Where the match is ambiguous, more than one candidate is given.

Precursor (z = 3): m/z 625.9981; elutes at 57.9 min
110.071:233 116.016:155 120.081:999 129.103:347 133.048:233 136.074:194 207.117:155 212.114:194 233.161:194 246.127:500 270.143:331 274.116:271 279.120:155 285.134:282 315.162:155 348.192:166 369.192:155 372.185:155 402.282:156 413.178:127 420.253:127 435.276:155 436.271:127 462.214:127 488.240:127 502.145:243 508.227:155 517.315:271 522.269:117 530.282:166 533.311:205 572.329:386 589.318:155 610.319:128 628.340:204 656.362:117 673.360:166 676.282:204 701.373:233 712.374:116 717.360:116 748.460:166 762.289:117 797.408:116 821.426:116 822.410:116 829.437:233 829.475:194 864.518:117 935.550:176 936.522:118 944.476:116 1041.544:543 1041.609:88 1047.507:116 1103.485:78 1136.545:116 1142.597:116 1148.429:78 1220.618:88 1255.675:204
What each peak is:
| m/z | ion |
|---|---|
| 120.081 | immonium F |
| 1041.544 | y8 |
| 572.329 | y4 |
| 110.071 | immonium H |
| 701.373 | y5 |
| 628.340 | y10(2+) |
| 1255.675 | y10 |
| 829.475 | y6 |
| 348.192 | b3 |
| 435.276 | y3 |
| 508.227 | b4 |
| 944.476 | y7 |
| 1047.507 | b9 |
| 1142.597 | y9 |
Proposed peptide: FSLC(cam)ILTPDKEHFIR
Confidence: 99%
Monoisotopic mass: 1874.9713 Da; Precursor mass error: +0.6 ppm; Intensity explained: 32%; Stretches of unproven order: F1-L3, F13-R15

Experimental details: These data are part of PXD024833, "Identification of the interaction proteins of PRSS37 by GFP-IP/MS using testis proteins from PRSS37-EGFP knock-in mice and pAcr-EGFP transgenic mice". The sample was taken from Mus musculus. Testis lysates immunoprecipitated with anti-GFP mAb magnetic beads; SDS elution, TCA precipitation, reduction/alkylation, trypsin digestion; nanoLC C18 90 min gradient on TripleTOF 5600, IDA mode. Experimental condition: material: testis; genotype: pAcr-EGFP transgenic; extract: anti-GFP immunoprecipitation. Protease for the digest: trypsin. The mass spectrometer was TripleTOF 5600.